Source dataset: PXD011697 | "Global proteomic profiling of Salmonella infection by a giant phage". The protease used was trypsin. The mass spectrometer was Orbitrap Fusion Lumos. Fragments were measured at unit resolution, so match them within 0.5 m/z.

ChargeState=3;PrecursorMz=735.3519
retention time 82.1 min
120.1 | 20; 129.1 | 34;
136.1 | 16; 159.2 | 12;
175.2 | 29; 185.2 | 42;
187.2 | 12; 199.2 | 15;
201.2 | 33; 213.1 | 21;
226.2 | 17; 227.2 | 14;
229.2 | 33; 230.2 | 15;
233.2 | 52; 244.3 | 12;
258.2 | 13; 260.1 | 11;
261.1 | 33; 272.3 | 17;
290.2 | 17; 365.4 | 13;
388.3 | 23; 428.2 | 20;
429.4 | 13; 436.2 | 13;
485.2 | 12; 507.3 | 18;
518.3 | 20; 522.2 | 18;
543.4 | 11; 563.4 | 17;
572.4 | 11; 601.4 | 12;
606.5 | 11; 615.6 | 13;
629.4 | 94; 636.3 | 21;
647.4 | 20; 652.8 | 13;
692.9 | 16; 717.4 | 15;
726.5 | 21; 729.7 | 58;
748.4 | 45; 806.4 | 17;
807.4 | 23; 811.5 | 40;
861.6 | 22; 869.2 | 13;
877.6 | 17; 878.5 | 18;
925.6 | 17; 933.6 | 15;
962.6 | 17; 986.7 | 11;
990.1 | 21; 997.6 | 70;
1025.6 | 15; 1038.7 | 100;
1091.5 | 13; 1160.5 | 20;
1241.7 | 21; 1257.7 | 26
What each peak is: 175.2 is y1, 260.1 is b2, 290.2 is y2, 388.3 is b3, 485.2 is b4, 518.3 is y4, 647.4 is y5, 729.7 is p-H2O+++, 748.4 is y6, 861.6 is y7, 962.6 is y8, 1091.5 is y9
Candidates: {"MKQPEEELQETLTELDDR": 0.99}
Modified residues: none
Molecular formula: C91H150N24O37S
Order taken from the database: M1-K2, E5-Q9, L15-D16